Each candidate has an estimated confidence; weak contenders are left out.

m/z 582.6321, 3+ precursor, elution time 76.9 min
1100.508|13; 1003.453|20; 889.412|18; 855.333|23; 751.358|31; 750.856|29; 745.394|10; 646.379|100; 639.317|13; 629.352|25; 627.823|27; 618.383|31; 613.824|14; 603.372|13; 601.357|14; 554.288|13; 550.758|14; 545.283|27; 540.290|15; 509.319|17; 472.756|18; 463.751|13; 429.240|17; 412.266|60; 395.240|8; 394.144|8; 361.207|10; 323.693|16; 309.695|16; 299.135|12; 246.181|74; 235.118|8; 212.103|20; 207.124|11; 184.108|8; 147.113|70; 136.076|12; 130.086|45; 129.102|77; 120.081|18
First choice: [Carbamyl]-RLVPHPNSYFMDVK
Probability correct: 85%
Modifications: carbamylation on the N-terminus; Monoisotopic mass: 1744.8719 Da; Precursor error: +1.5 ppm; Backbone bonds with an ion: 11 of 13; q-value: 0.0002; Protein match: 40S ribosomal protein S27 (LOC113499356, A0A7E5W4Q2); Residues: 23-36; Protein's organism: Trichoplusia ni; Precursor neutral mass: 1744.874 Da
Explained peaks: 147.113 y1; 246.181 y2; 361.207 y3; 639.317 y5; 889.412 y7; 1003.453 y8; 1100.508 y9; 550.758 y9 2+; 412.266 b3; 509.319 b4; 646.379 b5; 323.693 b5 2+; 429.240 b7 2+; 472.756 b8 2+; 554.288 b9 2+; 627.823 b10 2+; 750.856 b12 2+; 129.102 y1-H2O; 130.086 y1-NH3; 395.240 b3-NH3; 629.352 b5-NH3; 463.751 b8-H2O 2+; 545.283 b9-H2O 2+; 618.383 a5; 184.108 internal PN-CO; 207.124 internal PH-CO; 212.103 internal PN; 235.118 internal PH; 299.135 internal PNS; 394.144 internal FMD; 120.081 imm(F); 136.076 imm(Y); 751.358 b12 2+ isotope

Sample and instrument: The sample was obtained from Trichoplusia ni. Peptides were produced with trypsin as the protease. Peptides were fragmented with HCD and the spectra were recorded on Orbitrap Exploris 480.